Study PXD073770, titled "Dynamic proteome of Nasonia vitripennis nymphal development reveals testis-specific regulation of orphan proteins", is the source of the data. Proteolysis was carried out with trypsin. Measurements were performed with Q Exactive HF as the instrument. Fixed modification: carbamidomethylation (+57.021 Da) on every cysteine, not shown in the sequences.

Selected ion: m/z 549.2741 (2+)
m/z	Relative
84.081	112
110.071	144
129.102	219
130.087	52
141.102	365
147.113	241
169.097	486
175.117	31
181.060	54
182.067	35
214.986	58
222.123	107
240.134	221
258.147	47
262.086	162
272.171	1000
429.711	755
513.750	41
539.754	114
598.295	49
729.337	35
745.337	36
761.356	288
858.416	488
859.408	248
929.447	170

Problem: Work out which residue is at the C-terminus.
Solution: Lysine (K).

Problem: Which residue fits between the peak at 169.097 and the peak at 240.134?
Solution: The gap equals 71.037 and corresponds to alanine (A), which has a residue mass of 71.037.

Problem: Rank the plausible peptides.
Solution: APAPPTCQQK, probability 99%

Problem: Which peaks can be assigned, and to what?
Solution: 147.11 y1 | 761.36 y6 | 858.42 y7 | 429.71 y7^2 | 929.45 y8 | 513.75 y9^2 | 169.10 b2 | 240.13 b3 | 129.10 y1-H2O | 130.09 y1-NH3 | 258.15 y2-NH3 | 222.12 b3-H2O | 141.10 a2 | 262.09 internal TC | 84.08 Imm-K-NH3

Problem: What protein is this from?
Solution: Uncharacterized protein (A0A7M7H9D2), residues 401 to 410; it is shared, with other genes numbering 1.

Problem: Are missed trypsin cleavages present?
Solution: Zero.